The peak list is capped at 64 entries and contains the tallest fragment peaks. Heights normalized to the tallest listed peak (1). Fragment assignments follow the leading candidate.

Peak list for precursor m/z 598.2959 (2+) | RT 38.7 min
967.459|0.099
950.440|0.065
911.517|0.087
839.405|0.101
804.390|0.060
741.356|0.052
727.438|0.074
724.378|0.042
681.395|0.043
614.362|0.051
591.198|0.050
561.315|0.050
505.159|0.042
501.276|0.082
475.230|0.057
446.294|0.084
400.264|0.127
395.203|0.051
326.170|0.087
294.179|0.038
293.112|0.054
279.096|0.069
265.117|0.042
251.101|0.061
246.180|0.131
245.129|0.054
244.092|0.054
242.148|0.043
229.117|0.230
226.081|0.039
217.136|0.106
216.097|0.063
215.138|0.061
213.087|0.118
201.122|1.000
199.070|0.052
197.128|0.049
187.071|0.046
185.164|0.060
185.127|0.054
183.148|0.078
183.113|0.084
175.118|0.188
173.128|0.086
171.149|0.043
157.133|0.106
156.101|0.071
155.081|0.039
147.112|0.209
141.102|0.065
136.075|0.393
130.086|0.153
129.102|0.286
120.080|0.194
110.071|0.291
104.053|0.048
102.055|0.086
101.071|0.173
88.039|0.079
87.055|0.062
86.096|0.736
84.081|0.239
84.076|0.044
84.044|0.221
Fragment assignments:
147.112 y1
246.180 y2
446.294 y4
561.315 y5
724.378 y6
839.405 y7
967.459 y8
229.117 b2
129.102 y1-H2O
130.086 y1-NH3
950.440 y8-NH3
475.230 y8-H2O(2+)
88.039 a1
201.122 a2
216.097 internal-QD-CO
242.148 internal-IQ
244.092 internal-QD
251.101 internal-DY-CO
279.096 internal-DY
84.044 immonium Q-NH3
84.081 immonium K-NH3
86.096 immonium L/I
101.071 immonium Q
136.075 immonium Y
Likeliest peptide: DIQDYDSIVK - 0.99
PTMs: none | Chemical formula: C52H82N12O20 | Calculated mass: 1194.5768 Da | Error: +0.3 ppm | Bond coverage: 7 of 9 | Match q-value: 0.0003 | Protein: mitogen-activated protein kinase kinase kinase (MAP3K5, A0A8C0M897) | Species: Canis lupus | Measured neutral mass: 1194.577 Da

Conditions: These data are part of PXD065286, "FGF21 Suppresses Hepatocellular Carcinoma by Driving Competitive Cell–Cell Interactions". Sampled organism(s): Canis lupus familiaris. Conditions of this sample: strain: MDCK; material: cells; genotype: FLAG-tagged ASK1 stable expression with tetracycline-inducible Scrib shRNA; extract: biotin switch, anti-FLAG immunoprecipitation of ASK1, trypsin digest. Cleaved with trypsin. The instrument in this experiment was Q Exactive.